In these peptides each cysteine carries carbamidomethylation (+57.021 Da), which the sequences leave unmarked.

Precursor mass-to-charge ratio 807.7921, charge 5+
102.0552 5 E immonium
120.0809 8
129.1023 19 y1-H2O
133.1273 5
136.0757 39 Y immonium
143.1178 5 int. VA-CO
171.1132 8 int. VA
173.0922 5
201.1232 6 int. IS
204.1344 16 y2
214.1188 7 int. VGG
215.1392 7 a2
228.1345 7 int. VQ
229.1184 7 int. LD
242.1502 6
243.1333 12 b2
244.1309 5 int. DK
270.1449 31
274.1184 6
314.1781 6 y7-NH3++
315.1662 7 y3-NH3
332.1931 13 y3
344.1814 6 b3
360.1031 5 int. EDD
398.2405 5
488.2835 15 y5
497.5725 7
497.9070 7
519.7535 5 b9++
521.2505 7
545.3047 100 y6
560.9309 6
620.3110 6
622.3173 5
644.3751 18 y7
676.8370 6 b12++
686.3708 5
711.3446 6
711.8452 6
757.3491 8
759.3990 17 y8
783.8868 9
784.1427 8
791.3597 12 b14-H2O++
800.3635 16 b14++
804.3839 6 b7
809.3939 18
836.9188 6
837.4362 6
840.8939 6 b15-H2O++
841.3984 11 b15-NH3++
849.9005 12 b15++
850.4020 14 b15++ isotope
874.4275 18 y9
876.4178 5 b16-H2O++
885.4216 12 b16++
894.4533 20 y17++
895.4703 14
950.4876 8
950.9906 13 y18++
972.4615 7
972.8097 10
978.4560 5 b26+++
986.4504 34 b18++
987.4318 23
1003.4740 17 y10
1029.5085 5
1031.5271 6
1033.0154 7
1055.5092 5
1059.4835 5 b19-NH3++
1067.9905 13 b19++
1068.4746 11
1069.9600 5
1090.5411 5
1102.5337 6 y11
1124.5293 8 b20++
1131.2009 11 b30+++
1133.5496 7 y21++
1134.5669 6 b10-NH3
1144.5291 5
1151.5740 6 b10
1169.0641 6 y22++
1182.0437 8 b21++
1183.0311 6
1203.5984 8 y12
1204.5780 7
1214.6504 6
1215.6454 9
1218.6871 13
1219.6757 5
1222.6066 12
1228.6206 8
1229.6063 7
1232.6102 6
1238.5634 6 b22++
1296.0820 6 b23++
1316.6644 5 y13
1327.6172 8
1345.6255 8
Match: IETMNKSPHISNCSVASDYLDLDKITVEDDVGGVQGK (prob. 99%)
Mods: only the fixed ones
Formula: C170H276N46O63S2
Theoretical neutral mass: 4033.9249 Da
Error: -0.2 ppm
Matched intensity: 63%
Bond coverage: 26 of 36
Source protein: RAD51-associated protein 1 (RAD51AP1, Q96B01)
Location: 133-169
Protein's organism: Homo sapiens
Measured neutral mass: 4033.924 Da
Residues the ladder does not order: I1-E2, M4-S7, P8-H9, S11-N12, C13-S14, S17-D18, G33-V34, G36-K37

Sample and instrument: Material from Homo sapiens was analysed. Experimental condition: extract: whole proteome; method: triplex SILAC (light/medium/heavy), basic reversed-phase fractionation, Q Exactive; silac mix: light DMSO, medium lenalidomide 1 uM, heavy lenalidomide 10 uM; fraction: 04. Digestion protease: trypsin. For these spectra the fragmentation method was HCD.